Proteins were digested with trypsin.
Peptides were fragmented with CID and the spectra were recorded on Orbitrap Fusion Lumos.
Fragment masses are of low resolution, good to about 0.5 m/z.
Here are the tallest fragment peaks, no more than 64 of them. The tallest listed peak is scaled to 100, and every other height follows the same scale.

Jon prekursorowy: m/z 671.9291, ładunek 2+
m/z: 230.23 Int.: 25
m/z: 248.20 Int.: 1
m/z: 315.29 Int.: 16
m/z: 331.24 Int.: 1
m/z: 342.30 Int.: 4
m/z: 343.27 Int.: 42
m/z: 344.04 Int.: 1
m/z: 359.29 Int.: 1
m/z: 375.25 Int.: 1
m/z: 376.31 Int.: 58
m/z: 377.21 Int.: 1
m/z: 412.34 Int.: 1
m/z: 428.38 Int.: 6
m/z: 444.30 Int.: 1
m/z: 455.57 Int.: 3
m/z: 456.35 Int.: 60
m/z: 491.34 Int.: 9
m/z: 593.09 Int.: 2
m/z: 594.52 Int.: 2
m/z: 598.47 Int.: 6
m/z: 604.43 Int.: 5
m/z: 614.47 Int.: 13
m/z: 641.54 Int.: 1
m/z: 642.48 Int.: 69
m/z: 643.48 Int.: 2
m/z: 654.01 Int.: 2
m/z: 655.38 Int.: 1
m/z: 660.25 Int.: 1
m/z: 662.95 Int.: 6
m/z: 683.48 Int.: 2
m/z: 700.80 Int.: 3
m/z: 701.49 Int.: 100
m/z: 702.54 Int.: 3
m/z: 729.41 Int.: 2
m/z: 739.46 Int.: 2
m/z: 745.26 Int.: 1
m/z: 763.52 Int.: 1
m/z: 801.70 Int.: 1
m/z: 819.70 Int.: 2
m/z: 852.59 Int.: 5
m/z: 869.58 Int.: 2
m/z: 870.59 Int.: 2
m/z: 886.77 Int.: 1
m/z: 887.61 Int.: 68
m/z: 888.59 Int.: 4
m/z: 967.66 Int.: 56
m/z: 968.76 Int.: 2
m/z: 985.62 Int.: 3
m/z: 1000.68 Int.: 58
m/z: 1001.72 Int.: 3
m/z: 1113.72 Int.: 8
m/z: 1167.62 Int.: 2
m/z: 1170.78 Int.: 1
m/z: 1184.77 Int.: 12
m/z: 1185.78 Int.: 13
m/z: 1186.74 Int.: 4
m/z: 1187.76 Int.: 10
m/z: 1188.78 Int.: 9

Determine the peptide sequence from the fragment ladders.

The precursor is at m/z 671.9291, its charge is 2+, and its neutral mass is 1341.844 Da.

y series read C-terminus first; origin at water plus a proton (19.018):
y1 376.31: +357.29 = K(+229.16)
y2 491.34: +115.03 = D
y3 604.43: +113.09 = L/I
y4 701.49: +97.06 = P
y5 887.61: +186.12 = W
y6 1000.68: +113.07 = L/I
The gap from the last y ion to the whole peptide (MH+) is 342.17, which corresponds to L/I with the terminal +229.16

b ladder as read from the N-terminus, with a proton (1.007) as the base:
b1 343.27: +342.26 = L/I with the terminal +229.16
b2 456.35: +113.08 = L/I
b3 642.48: +186.13 = W
b4 739.46: +96.98 = P
b5 852.59: +113.13 = L/I
b6 967.66: +115.07 = D
Gap from the last b ion to MH+ - H2O: 357.18 = K(+229.16)

With a calculated mass of 1341.843 Da, [TMT6plex]-IIWPLDK[TMT6plex] is the matched peptide. These steps cannot tell L from I.

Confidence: 0.99
Identified fragments:
mz,ion
376.31,y1
491.34,y2
604.43,y3
701.49,y4
887.61,y5
1000.68,y6
343.27,b1
456.35,b2
642.48,b3
739.46,b4
852.59,b5
967.66,b6
683.48,y4-H2O
342.30,y4-H2O²⁺
869.58,y5-H2O
315.29,a1
428.38,a2
614.47,a3
662.95,prec-H2O²⁺
377.21,y1 M+1
643.48,b3 M+1
702.54,y4 M+1
888.59,y5 M+1
968.76,b6 M+1
1001.72,y6 M+1